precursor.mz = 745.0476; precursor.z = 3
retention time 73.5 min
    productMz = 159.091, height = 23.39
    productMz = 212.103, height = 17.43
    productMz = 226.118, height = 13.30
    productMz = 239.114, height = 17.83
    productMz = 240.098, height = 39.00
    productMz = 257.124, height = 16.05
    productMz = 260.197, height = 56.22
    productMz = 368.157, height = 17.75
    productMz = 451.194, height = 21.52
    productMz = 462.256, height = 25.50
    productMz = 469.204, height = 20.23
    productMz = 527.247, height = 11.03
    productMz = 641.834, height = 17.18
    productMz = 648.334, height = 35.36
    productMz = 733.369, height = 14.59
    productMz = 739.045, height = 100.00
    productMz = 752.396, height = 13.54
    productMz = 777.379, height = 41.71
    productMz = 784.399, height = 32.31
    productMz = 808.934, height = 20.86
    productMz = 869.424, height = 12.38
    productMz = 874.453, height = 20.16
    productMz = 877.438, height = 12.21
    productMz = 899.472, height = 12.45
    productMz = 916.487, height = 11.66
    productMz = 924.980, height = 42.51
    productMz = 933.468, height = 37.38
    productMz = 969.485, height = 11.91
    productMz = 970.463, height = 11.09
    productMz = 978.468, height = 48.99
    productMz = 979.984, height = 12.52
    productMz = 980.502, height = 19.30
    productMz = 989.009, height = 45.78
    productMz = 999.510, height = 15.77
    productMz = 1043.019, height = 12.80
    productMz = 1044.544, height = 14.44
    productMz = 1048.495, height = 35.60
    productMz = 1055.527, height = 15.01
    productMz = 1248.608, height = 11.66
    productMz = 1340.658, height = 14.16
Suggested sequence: QQQTMLRVSIDGVEWSDIK
Est. probability: 0.99
PTMs: none; Calculated mass: 2232.1209 Da; Error: +0.0 ppm; Explained intensity: 81%; Organism: Mus musculus; Neutral mass: 2232.121 Da; Order taken from the database: R7-V8, S9-I10, G12-V13, S16-D17, I18-K19
Peak assignments: 260.197 (y2) | 462.256 (y4) | 648.334 (y5) | 777.379 (y6) | 933.468 (y8) | 1048.495 (y9) | 1248.608 (y11) | 752.396 (y13++) | 808.934 (y14++) | 874.453 (y15++) | 924.980 (y16++) | 989.009 (y17++) | 257.124 (b2) | 980.502 (y17-NH3++) | 239.114 (b2-H2O) | 240.098 (b2-NH3) | 368.157 (b3-NH3) | 469.204 (b4-NH3) | 869.424 (b7-NH3) | 1055.527 (b9-NH3) | 641.834 (b11-H2O++) | 1340.658 (b12-NH3) | 784.399 (b14-H2O++) | 877.438 (b15-H2O++) | 978.468 (b17-H2O++) | 739.045 (parent-H2O+++) | 159.091 (imm. W)

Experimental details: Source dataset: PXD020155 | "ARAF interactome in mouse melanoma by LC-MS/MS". Species of origin: Mus musculus. Recorded for this sample: strain: NRAS-mutated mouse melanoma cells; material: cultured melanoma cells; medium: HAM F-12 with 10% fetal bovine serum; extract: anti-ARAF immunoprecipitation, on-bead tryptic digest. The digesting enzyme was trypsin. Precursors were fragmented using HCD; instrument: Q Exactive HF-X.